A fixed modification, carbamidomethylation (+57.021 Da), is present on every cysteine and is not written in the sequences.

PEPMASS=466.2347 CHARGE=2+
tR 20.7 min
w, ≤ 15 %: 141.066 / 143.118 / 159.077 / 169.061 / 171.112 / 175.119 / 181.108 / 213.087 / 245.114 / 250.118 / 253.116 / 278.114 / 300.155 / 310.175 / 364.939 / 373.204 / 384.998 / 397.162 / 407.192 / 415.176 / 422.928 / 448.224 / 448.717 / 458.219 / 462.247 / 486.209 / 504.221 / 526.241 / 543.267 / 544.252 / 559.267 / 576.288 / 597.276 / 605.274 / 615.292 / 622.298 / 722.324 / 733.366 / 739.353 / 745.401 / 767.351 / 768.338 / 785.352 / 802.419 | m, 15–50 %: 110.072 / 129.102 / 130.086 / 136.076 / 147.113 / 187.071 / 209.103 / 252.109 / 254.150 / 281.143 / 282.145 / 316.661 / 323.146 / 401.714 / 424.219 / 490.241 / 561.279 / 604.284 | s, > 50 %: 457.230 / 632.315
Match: EGIAHNYK (secure)
PTMs: none
Calculated mass: 930.4559 Da
Intensity explained: 84%
From protein: Ectonucleotide pyrophosphatase/phosphodiesterase family member 7 (ENPP7, Q6UWV6)
Organism: Homo sapiens
Residues the ladder does not order: none
Peak assignments: [(147.113, "y1 +K"), (310.175, "y2 +Y"), (424.219, "y3 +N"), (561.279, "y4 +H"), (281.143, "y4^2"), (632.315, "y5 +A"), (316.661, "y5^2"), (745.401, "y6 +I"), (373.204, "y6^2"), (802.419, "y7 +G"), (401.714, "y7^2"), (187.071, "b2 +EG"), (300.155, "b3 +I"), (622.298, "b6 +AHN"), (785.352, "b7 +Y"), (129.102, "y1-18"), (130.086, "y1-17"), (407.192, "y3-17"), (543.267, "y4-18"), (544.252, "y4-17"), (615.292, "y5-17"), (169.061, "b2-18"), (282.145, "b3-18"), (490.241, "b5-18"), (604.284, "b6-18"), (605.274, "b6-17"), (767.351, "b7-18"), (768.338, "b7-17"), (159.077, "a2"), (457.230, "p-18^2"), (143.118, "internal-GI-28"), (171.112, "internal-GI"), (181.108, "internal-AH-28"), (209.103, "internal-AH"), (250.118, "internal-NY-28"), (252.109, "internal-HN"), (278.114, "internal-NY"), (323.146, "internal-AHN"), (415.176, "internal-HNY"), (486.209, "internal-AHNY"), (110.072, "imm(H)"), (136.076, "imm(Y)")]

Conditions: The biological material was derived from Homo sapiens. Digestion of the proteins employed trypsin. The peptide ions were fragmented by HCD.